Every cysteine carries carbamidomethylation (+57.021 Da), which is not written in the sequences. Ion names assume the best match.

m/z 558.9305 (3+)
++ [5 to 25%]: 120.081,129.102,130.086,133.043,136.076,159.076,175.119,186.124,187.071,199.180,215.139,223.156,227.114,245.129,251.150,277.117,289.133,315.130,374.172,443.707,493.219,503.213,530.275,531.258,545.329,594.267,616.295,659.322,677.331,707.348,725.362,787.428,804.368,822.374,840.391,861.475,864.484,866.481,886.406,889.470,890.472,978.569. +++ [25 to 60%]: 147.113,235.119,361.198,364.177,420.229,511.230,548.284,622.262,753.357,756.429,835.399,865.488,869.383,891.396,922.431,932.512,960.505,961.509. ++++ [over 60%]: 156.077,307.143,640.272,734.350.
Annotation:
147.113 y1
307.143 y2
420.229 y3
548.284 y4
677.331 y5
734.350 y6
835.399 y7
922.431 y8
235.119 b2
511.230 b4
640.272 b5
753.357 b6
840.391 b7
129.102 y1-H2O
130.086 y1-NH3
289.133 y2-H2O
530.275 y4-H2O
531.258 y4-NH3
659.322 y5-H2O
364.177 b3-H2O
493.219 b4-H2O
622.262 b5-H2O
822.374 b7-H2O
725.362 a6
159.076 int(TG)
187.071 int(GE)
245.129 int(PF)
277.117 int(FE)
315.130 int(GEQ)
374.172 int(PFE)
503.213 int(PFEE)
616.295 int(PFEEL)
120.081 immonium F
133.043 immonium C(cam)
Leading candidate: HPFEELSTGEQLCK - 99%
Modifications: only the fixed ones | Monoisotopic mass: 1673.7719 Da | Explained intensity: 58% | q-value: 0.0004 | Order not shown by the fragments: H1-P2, F3-E4

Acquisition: Cleavage enzyme: trypsin. Instrument = Orbitrap Fusion.